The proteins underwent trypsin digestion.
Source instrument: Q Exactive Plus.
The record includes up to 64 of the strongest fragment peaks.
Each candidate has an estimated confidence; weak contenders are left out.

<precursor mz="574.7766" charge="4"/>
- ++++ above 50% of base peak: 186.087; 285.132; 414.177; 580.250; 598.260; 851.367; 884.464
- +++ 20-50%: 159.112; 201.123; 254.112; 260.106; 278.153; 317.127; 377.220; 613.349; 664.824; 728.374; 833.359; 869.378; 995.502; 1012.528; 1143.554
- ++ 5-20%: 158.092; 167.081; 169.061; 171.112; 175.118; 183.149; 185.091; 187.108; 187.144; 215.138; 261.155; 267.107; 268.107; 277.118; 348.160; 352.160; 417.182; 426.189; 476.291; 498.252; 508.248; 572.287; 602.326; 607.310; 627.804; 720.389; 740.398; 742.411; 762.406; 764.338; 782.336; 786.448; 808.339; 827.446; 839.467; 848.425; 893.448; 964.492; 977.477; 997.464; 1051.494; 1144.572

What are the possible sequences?
1. FHEPSPSSVGQMQGVDHVVMK (0.99)

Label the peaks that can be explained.
414.177 [b3] | 186.087 [internal GQ] | 884.464 [y8] | 598.260 [b5] | 285.132 [b2] | 851.367 [b8-H2O] | 580.250 [b5-H2O] | 278.153 [y2] | 664.824 [y12²⁺] | 728.374 [y6] | 1143.554 [y10] | 159.112 [internal SV-CO] | 377.220 [y3] | 869.378 [b8] | 613.349 [y5] | 1012.528 [y9] | 317.127 [internal GQM] | 833.359 [b16-H2O²⁺] | 995.502 [y9-NH3] | 260.106 [internal QM] | 627.804 [y11-NH3²⁺] | 498.252 [y9-NH3²⁺] | 827.446 [y7] | 348.160 [b6²⁺] | 185.091 [internal PS] | 167.081 [internal PS-H2O] | 187.108 [internal SV] | 572.287 [y10²⁺] | 997.464 [y19-H2O²⁺] | 158.092 [internal GQ-CO] | 476.291 [y4] | 764.338 [b7-H2O] | 426.189 [b8-H2O²⁺] | 352.160 [internal VDH] | 782.336 [b7] | 267.107 [internal HE]

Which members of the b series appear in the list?
b2, b3, b5, b6, b7 and b8.

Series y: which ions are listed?
y2, y3, y4, y5, y6, y7, y8, y9, y10 and y12.